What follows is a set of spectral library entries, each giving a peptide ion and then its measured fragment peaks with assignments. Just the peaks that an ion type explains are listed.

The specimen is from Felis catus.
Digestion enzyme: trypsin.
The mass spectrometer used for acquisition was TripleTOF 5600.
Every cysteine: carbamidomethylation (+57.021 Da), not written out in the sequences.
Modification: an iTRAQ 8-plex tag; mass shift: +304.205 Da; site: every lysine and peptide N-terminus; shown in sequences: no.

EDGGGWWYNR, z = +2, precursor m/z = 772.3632
995.453: 100% = y8
549.277: 42% = b2
1110.483: 33% = y9
434.250: 26% = b1
159.091: 19% = imm. W
175.119: 18% = y1
906.424: 17% = b6
272.136: 10% = y2-NH3
638.308: 8% = y4
720.359: 7% = b5
1092.450: 7% = y9-H2O
452.230: 7% = y3
136.077: 6% = imm. Y
938.420: 6% = y7
1369.620: 5% = b9
881.406: 5% = y6
763.854: 5% = precursor-NH3++
763.370: 5% = precursor-H2O++
289.162: 5% = y2
1092.517: 4% = b7
435.201: 4% = y3-NH3
606.297: 3% = b3
621.275: 3% = y4-NH3
Probability correct: 99%

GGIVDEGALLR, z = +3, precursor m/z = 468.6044
419.253: 100% = b2
529.342: 38% = y5
532.336: 33% = b3
362.232: 32% = b1
504.341: 30% = a3
773.419: 26% = y7
175.119: 25% = y1
391.257: 16% = a2
302.100: 14% = internal-DEG
658.400: 13% = y6
271.178: 12% = y2-NH3
373.138: 10% = internal-DEGA
245.078: 10% = internal-DE
217.085: 9% = internal-DE-CO
401.290: 8% = y3
242.150: 8% = internal-GAL
288.205: 8% = y2
158.095: 7% = y1-NH3
640.379: 6% = y6-H2O
472.326: 5% = y4
631.407: 5% = b4
199.181: 5% = internal-LL-CO
258.111: 4% = internal-EGA
746.439: 4% = b5
305.213: 4% = cleaved tag
872.490: 4% = y8
384.267: 3% = y3-NH3
227.178: 3% = internal-LL
102.057: 2% = imm. E
512.322: 2% = y5-NH3
641.366: 2% = y6-NH3
187.071: 2% = internal-EG
755.400: 2% = y7-H2O
112.087: 1% = imm. R-NH3
371.192: 1% = internal-EGAL
185.130: 1% = internal-AL
Probability correct: 99%

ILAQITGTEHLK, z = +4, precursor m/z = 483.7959
418.290: 100% = b1
110.072: 40% = imm. H
305.210: 26% = cleaved tag
602.417: 18% = b3
451.324: 15% = y1
701.458: 15% = y3
390.304: 12% = a1
730.490: 10% = b4
564.412: 9% = y2
988.563: 9% = y6
351.228: 8% = y3++
425.177: 6% = internal-GTEH
545.317: 6% = y7++
503.395: 5% = a2
1071.595: 4% = y7-H2O
Probability correct: 99%

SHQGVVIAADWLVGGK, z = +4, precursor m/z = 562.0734
159.091: 100% = imm. W
813.443: 88% = b5
451.317: 77% = y1
912.511: 64% = b6
110.070: 53% = imm. H
785.459: 34% = a5
529.300: 28% = b2
508.340: 28% = y2
511.284: 17% = b2-H2O
1282.694: 17% = b10
895.483: 15% = b6-NH3
456.260: 14% = internal-WLVG
513.306: 14% = b7++
714.383: 11% = b4
1025.603: 7% = b7
Probability correct: 99%